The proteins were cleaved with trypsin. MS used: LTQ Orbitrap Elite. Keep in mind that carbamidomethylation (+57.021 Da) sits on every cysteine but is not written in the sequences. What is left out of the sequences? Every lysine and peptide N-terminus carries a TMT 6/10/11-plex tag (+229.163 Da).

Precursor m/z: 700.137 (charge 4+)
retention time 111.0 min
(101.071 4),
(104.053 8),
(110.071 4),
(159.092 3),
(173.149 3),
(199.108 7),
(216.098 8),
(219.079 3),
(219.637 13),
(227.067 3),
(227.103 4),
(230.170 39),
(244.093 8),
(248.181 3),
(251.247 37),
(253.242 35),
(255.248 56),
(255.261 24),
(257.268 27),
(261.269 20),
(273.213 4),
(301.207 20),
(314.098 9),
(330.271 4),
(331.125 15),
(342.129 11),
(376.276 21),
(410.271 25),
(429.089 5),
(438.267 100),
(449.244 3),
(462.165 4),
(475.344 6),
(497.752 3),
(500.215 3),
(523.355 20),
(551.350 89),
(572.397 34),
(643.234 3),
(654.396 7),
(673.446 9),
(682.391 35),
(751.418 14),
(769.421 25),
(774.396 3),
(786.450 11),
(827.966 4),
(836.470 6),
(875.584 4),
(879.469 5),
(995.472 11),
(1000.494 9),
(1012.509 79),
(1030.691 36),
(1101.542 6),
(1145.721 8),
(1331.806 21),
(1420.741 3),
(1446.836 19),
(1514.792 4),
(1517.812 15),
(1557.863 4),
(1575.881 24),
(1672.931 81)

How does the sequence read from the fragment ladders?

Neutral mass 2796.519 Da (precursor m/z 700.137, 4+).

For the y series, read from the C-terminus and start from water plus a proton (19.018):
y1 376.276: +357.258 = K(+229.16)
y2 475.344: +99.068 = V
y3 572.397: +97.053 = P
y4 673.446: +101.049 = T
y6 1145.721: +472.275 = a gap that may be D + K(+229.16) (this step gives no order)
y7 1331.806: +186.085 = W
y8 1446.836: +115.030 = D
y9 1575.881: +129.045 = E
y10 1672.931: +97.050 = P
Last y ion to MH+: 1124.60 = an unread stretch

b series, read from the N-terminus, beginning at a proton (1.007):
b1 301.207: +300.200 = A with the terminal +229.16
b2 438.267: +137.060 = H
b3 551.350: +113.083 = L/I
b4 682.391: +131.041 = M
b5 769.421: +87.030 = S
b7 1012.509: +243.088 = a gap that may be D + Q, or E + N, or G + W (this step gives no order)

From b 1012.509, y 1672.931 and the neutral mass: 113.09 = L/I

So far the sequence reads AHLMS(243.088 Da)LPEDW(472.275 Da)TPVK, with masses in place of the unread parts. L stands for leucine or isoleucine, which have the same mass.

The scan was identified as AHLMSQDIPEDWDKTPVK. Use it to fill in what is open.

243.088: QD, 243.086 by calculation
472.275: DK(+229.16), 472.285 by calculation
Total: 2796.509 Da calculated, 2796.519 Da from the precursor.

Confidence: very strong, 99%
What each peak is: 101.07 Q immonium, 104.05 M immonium, 110.07 H immonium, 159.09 W immonium, 199.11 int. TP, 216.10 int. SQ, 219.08 int. MS, 219.64 b2^2, 227.10 int. PE, 230.17 whole tag, 244.09 int. QD, 273.21 a1, 301.21 b1, 331.13 int. SQD, 342.13 int. PED, 376.28 y1, 410.27 a2, 438.27 b2, 449.24 b6^2, 462.17 int. MSQD, 475.34 y2, 497.75 b7-H2O^2, 523.36 a3, 551.35 b3, 572.40 y3, 643.23 int. PEDWD, 654.40 a4, 673.45 y4, 682.39 b4, 751.42 b5-H2O, 769.42 b5, 774.40 int. DWDK, 827.97 y10-H2O^2, 879.47 b6-H2O, 1000.49 int. PEDWDK, 1012.51 b7, 1145.72 y6, 1331.81 y7, 1446.84 y8, 1557.86 y9-H2O, 1575.88 y9, 1672.93 y10